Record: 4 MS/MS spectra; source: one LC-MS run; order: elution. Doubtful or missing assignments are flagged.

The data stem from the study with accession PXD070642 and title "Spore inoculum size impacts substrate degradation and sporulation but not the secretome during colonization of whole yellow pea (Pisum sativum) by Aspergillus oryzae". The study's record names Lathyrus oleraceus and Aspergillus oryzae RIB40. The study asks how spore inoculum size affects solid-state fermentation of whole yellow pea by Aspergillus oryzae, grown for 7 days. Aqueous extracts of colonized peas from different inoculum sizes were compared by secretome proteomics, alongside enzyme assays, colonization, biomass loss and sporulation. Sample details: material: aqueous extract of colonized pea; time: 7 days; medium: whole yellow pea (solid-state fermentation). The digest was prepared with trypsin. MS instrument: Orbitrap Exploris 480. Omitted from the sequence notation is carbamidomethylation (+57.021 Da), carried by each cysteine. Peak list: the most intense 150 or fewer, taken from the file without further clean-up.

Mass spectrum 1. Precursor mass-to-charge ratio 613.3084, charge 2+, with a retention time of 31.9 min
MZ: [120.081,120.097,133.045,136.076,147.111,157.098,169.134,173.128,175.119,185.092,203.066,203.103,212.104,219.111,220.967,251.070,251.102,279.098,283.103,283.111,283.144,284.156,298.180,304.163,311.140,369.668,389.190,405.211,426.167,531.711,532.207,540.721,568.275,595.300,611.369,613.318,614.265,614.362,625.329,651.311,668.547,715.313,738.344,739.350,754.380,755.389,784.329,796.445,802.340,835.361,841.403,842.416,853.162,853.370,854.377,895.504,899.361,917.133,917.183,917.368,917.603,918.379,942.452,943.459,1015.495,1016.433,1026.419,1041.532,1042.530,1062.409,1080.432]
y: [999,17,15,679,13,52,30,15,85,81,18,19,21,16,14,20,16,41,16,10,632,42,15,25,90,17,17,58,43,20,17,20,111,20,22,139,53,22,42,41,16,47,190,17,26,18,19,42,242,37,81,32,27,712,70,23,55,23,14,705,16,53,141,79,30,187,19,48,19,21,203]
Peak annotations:
m/z 175.12: y1
m/z 625.33: y5
m/z 754.38: y6
m/z 841.40: y7
m/z 942.45: y8
m/z 1041.53: y9
m/z 185.09: b2
m/z 284.16: b3
m/z 304.16: y5-H2O++
m/z 157.10: a2
m/z 136.08: immonium Y
m/z 755.39: y6 13C
m/z 943.46: y8 13C
m/z 1042.53: y9 13C
Best hit: SPVTSEYTSVR 70%
Neutral mass: 1224.602 Da

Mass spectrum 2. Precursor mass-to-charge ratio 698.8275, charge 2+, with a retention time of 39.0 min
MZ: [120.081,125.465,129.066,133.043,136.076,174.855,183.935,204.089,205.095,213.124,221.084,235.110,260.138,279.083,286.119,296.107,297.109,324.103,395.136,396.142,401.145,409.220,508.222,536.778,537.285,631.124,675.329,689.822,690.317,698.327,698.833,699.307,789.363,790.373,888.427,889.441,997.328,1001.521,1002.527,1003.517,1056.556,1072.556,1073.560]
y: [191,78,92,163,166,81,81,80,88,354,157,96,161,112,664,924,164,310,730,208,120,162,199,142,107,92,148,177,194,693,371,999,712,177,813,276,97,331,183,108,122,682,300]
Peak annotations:
m/z 409.22: y3
m/z 675.33: y5
m/z 789.36: y6
m/z 888.43: y7
m/z 1001.52: y8
m/z 1072.56: y9
m/z 536.78: y9++
m/z 324.10: b2
m/z 395.14: b3
m/z 508.22: b4
m/z 133.04: a1
m/z 296.11: a2
m/z 689.82: parent-NH3++
m/z 698.33: parent++
m/z 235.11: internal YA
m/z 120.08: immonium F
m/z 136.08: immonium Y
m/z 297.11: a2 13C
m/z 396.14: b3 13C
m/z 690.32: parent-NH3++ 13C
m/z 698.83: parent++ 13C
m/z 790.37: y6 13C
m/z 1002.53: y8 13C
m/z 1073.56: y9 13C
Best hit: CYALVNHEFSR via the M+1 peak 99%
Intensity explained: 68%
Source protein: Beta-galactosidase A (lacA, Q2UCU3)
Position in protein: 315-325
Species: Aspergillus oryzae
Neutral mass: 1395.640 Da (M+1 peak)

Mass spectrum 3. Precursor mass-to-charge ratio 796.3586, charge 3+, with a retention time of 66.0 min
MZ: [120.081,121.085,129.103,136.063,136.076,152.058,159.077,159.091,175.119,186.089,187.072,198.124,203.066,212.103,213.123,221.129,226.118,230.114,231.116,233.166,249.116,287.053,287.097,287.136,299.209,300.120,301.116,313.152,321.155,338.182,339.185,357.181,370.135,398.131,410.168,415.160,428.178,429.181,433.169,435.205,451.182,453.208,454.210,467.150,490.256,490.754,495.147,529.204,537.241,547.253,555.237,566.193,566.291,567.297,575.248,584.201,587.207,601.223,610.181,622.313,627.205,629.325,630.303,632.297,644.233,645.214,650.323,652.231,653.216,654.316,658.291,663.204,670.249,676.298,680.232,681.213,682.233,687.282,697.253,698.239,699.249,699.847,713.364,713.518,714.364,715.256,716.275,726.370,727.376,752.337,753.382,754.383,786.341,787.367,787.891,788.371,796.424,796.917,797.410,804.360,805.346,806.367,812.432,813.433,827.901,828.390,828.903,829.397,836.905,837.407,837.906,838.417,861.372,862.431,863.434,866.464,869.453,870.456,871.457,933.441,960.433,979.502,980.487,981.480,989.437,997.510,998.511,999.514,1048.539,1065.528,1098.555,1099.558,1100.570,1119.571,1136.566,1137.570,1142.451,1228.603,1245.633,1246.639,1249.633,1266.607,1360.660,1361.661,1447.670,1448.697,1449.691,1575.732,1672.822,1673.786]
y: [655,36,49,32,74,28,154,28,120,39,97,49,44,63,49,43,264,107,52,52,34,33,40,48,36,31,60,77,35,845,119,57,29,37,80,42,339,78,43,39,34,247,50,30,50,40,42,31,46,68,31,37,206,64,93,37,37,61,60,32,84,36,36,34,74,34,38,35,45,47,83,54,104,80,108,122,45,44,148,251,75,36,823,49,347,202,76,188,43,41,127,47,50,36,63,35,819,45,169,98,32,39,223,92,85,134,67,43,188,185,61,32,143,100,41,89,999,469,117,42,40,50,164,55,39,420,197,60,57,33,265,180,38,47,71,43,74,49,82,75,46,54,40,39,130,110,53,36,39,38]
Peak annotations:
m/z 175.12: y1
m/z 338.18: y2
m/z 453.21: y3
m/z 566.29: y4
m/z 713.36: y5
m/z 357.18: y5++
m/z 812.43: y6
m/z 869.45: y7
m/z 997.51: y8
m/z 1098.56: y9
m/z 1245.63: y10
m/z 1360.66: y11
m/z 1447.67: y12
m/z 1575.73: y13
m/z 1672.82: y14
m/z 836.91: y14++
m/z 187.07: b2
m/z 301.12: b3
m/z 415.16: b4
m/z 587.21: b6
m/z 644.23: b7
m/z 715.26: b8
m/z 1142.45: b12
m/z 321.16: y2-NH3
m/z 435.21: y3-H2O
m/z 979.50: y8-H2O
m/z 980.49: y8-NH3
m/z 490.26: y8-H2O++
m/z 1228.60: y10-NH3
m/z 827.90: y14-H2O++
m/z 828.39: y14-NH3++
m/z 398.13: b4-NH3
m/z 627.21: b7-NH3
m/z 697.25: b8-H2O
m/z 698.24: b8-NH3
m/z 159.08: a2
m/z 186.09: internal AN
m/z 198.12: internal PQ-CO
m/z 203.07: internal SD
m/z 212.10: internal TQ-H2O
m/z 226.12: internal PQ
m/z 230.11: internal TQ
m/z 287.10: internal NGN(+0.98)
m/z 287.14: internal TQG
m/z 313.15: internal PQS
m/z 428.18: internal PQSD
m/z 451.18: internal SDFT
m/z 575.25: internal PQSDF
m/z 676.30: internal PQSDFT
m/z 120.08: immonium F
m/z 136.08: immonium Y
m/z 121.09: immonium F 13C
m/z 339.19: y2 13C
m/z 429.18: internal PQSD 13C
m/z 454.21: y3 13C
m/z 490.75: y8-H2O++ 13C
m/z 567.30: y4 13C
m/z 714.36: y5 13C
m/z 813.43: y6 13C
m/z 837.41: y14++ 13C
m/z 837.91: y14++ 13C2
m/z 870.46: y7 13C
m/z 871.46: y7 13C2
m/z 998.51: y8 13C
m/z 999.51: y8 13C2
m/z 1099.56: y9 13C
m/z 1100.57: y9 13C2
m/z 1246.64: y10 13C
m/z 1361.66: y11 13C
Best hit: DANNGN(+0.98)GAPQSDFTQGVFIDYR 80%; alternatively DANN(+0.98)GNGAPQSDFTQGVFIDYR 15%
The fragments leave the site open.
Source protein: Probable beta-glucosidase A (bglA, Q2UUD6)
Position in protein: 615-636
Species: Aspergillus oryzae
Neutral mass: 2386.054 Da

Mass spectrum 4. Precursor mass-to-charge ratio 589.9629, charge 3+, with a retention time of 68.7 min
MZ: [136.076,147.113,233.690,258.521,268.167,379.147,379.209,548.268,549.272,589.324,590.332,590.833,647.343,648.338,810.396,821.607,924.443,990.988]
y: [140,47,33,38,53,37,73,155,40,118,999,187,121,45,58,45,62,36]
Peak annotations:
m/z 147.11: y1
m/z 548.27: y5
m/z 647.34: y6
m/z 810.40: y7
m/z 924.44: y8
m/z 268.17: b3-H2O
m/z 136.08: immonium Y
m/z 549.27: y5 13C
Best hit: ATLESTIQNYVDSQAK 90%
Intensity explained: 30%
Source protein: glucan 1,4-alpha-glucosidase (AO090003000321, Q2ULP9)
Position in protein: 99-114
Species: Aspergillus oryzae
Neutral mass: 1766.867 Da